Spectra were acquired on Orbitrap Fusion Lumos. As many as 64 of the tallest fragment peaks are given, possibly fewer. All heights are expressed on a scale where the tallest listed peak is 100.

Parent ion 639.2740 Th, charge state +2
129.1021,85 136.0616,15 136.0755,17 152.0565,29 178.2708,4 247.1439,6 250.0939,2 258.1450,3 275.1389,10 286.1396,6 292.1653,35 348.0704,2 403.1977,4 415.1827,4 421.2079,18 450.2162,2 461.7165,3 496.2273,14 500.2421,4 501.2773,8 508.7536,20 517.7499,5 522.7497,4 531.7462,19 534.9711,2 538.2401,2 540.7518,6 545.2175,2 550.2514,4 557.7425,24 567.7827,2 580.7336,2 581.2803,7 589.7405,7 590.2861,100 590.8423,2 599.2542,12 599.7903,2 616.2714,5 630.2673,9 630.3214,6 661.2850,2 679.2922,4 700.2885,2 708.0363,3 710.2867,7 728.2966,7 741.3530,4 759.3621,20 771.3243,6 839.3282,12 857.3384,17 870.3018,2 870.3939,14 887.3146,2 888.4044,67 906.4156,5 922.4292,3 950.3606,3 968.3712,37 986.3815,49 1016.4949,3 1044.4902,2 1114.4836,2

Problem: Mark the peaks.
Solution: immonium Y = 136.0755, y3-98 = 258.1450, b2-17 = 275.1389, b2 = 292.1653, b3-18 = 403.1977, b3 = 421.2079, b7^2 = 461.7165, b8-98^2 = 496.2273, y5-98 = 501.2773, y9-98^2 = 508.7536, b9-98^2 = 531.7462, b8^2 = 545.2175, b4 = 550.2514, y9^2 = 557.7425, b9^2 = 580.7336, precursor-98^2 = 590.2861, y5 = 599.2542, precursor-18^2 = 630.2673, y6-98 = 630.3214, b5-18 = 661.2850, b5 = 679.2922, y6-18 = 710.2867, y6 = 728.2966, y7-98 = 759.3621, y7-18 = 839.3282, y7 = 857.3384, y8-98 = 888.4044, b7 = 922.4292, y8-18 = 968.3712, y8 = 986.3815, y9-98 = 1016.4949, y9 = 1114.4836

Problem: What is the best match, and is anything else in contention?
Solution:
1. YKEEESRS(ph)AV: secure, 98%

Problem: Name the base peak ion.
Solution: m/z 590.2861 corresponds to precursor-98^2, i.e. the whole peptide after loss of phosphoric acid.

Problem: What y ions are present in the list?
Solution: y5, y6, y7, y8 and y9.

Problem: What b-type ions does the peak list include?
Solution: b2, b3, b4, b5, b7, b8 and b9.

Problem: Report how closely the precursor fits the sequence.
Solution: Against the calculated m/z of 639.2741, the error is -0.2 ppm.